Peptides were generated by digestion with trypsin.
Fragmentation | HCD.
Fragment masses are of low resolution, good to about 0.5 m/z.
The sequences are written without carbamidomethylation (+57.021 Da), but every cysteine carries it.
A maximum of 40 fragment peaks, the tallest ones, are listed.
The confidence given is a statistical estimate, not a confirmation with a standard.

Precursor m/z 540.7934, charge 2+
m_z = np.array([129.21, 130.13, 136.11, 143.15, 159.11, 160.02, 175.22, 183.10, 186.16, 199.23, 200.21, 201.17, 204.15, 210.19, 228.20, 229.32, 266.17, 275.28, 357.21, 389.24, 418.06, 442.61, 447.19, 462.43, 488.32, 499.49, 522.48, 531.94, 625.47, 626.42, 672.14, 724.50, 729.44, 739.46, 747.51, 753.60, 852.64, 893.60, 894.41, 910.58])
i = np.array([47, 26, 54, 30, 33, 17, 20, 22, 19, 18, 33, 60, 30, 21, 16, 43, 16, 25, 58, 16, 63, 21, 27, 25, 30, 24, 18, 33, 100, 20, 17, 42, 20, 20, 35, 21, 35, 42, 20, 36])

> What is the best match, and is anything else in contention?
DLQVHNVAGK
Match confidence: 99%

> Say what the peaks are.
204.15: y2
275.28: y3
488.32: y5
625.47: y6
724.50: y7
852.64: y8
229.32: b2
357.21: b3
129.21: y1-H2O
186.16: y2-H2O
201.17: a2
531.94: prec-H2O^2
626.42: y6 M+1

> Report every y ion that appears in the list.
y2, y3, y5, y6, y7 and y8.

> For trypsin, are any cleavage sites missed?
No, none.

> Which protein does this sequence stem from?
FAD-dependent oxidoreductase 2 FAD-binding domain-containing protein (DR_A0238, Q9RYS0), residues 432 to 441.

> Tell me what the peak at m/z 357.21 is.
The peak at m/z 357.21 belongs to b3, i.e. the first 3 residues (DLQ), charge 1+.